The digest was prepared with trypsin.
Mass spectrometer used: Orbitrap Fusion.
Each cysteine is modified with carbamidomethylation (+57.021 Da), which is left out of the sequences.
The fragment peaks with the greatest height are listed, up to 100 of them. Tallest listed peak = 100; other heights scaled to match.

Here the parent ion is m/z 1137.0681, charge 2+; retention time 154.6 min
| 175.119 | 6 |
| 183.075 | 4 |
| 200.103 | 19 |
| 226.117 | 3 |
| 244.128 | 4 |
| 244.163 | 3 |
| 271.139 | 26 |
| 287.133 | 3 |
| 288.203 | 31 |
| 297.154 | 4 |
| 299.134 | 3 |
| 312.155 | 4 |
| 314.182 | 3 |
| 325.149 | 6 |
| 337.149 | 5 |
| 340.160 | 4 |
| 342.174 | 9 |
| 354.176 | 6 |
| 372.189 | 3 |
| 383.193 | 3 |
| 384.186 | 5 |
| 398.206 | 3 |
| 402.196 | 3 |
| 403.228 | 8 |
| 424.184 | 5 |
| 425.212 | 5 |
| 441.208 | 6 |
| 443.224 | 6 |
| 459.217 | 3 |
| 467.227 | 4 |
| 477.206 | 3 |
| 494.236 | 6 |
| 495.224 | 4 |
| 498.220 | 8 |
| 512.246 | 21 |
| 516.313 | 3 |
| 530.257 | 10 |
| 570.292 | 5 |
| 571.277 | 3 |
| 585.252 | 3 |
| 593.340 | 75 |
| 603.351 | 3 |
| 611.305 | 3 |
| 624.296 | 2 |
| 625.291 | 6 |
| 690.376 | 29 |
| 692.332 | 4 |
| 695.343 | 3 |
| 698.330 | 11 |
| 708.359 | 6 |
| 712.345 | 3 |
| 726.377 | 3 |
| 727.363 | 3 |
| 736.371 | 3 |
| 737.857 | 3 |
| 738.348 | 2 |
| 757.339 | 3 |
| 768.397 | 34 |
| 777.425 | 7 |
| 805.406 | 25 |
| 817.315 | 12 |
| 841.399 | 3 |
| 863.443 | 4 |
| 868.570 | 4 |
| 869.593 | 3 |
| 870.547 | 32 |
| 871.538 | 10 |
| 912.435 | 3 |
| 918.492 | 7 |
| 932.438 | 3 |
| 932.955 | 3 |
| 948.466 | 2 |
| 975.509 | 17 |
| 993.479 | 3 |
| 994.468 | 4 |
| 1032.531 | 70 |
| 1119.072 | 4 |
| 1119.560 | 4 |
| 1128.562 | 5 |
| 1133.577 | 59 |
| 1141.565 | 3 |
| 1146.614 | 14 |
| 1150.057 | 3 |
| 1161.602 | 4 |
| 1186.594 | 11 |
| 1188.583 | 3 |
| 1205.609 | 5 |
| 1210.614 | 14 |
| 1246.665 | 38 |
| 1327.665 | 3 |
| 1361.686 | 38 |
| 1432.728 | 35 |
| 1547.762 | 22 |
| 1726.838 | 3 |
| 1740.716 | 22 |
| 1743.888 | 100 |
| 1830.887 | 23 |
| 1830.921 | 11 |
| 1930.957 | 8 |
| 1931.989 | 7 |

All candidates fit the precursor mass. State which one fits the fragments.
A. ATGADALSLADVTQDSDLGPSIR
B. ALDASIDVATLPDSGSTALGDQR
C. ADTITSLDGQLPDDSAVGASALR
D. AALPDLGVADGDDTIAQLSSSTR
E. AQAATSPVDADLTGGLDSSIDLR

Pick E, AQAATSPVDADLTGGLDSSIDLR. Matched b and y ions stand at 4 for A, 1 for B, 2 for C, 1 for D and 25 for E.

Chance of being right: 99%
Explained peaks:
ion	m/z
y_1	175.119
b_2-NH3	183.075
b_2	200.103
internal-AAT-H2O	226.117
internal-AAT	244.128
b_3	271.139
y_2	288.203
internal-PVD	312.155
a_4	314.182
b_4-NH3	325.149
b_4	342.174
internal-QAAT	372.189
internal-PVDA	383.193
y_3	403.228
b_5-H2O	425.212
b_5	443.224
internal-PVDAD	498.220
b_6-H2O	512.246
y_4	516.313
b_6	530.257
y_5	603.351
internal-PVDADL	611.305
y_6	690.376
b_8-H2O	708.359
b_8	726.377
y_7	805.406
b_9	841.399
y_17-H2O^2	863.443
b_10	912.435
y_8	918.492
y_9	975.509
y_20-NH3^2	993.479
y_10	1032.531
precursor-NH3^2	1128.562
y_11	1133.577
y_12	1246.665
y_13	1361.686
y_14	1432.728
y_15	1547.762
y_17-NH3	1726.838
y_17	1743.888
y_18	1830.921